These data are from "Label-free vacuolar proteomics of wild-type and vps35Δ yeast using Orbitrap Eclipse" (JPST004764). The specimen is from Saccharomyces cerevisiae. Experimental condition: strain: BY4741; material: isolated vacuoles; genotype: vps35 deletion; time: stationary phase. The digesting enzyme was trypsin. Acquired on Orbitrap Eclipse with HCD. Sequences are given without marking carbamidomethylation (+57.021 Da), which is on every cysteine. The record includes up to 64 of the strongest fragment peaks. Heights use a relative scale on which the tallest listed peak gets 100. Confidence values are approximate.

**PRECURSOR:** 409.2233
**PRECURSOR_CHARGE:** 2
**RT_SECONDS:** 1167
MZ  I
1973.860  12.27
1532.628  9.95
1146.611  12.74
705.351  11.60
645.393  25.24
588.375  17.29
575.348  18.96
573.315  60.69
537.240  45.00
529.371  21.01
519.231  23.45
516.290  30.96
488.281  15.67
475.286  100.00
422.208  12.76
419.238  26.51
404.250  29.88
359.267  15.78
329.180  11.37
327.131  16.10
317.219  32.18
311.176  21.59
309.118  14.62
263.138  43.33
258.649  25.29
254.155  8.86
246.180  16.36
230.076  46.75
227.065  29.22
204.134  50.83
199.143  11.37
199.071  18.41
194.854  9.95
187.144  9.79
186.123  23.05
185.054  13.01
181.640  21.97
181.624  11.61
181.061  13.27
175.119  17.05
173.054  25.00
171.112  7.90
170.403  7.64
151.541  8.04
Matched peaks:
ion	m/z
b2	173.054
y2-H2O	186.123
y2	204.134
b3	230.076
y3	317.219
int GLAS	329.180
y4	404.250
y5	475.286
y6	588.375
y7	645.393
Interpretation: DGGLASIGK (99%)
PTMs: none
Formula: C34H60N10O13
Theoretical neutral mass: 816.4341 Da
Error: -2.5 ppm
Cleavages seen: 6 of 8
From protein: Chitin synthase regulator SKT5 (SKT5, P34226)
Location: 545-553
Order not fixed by the main ion series: D1-G2, G8-K9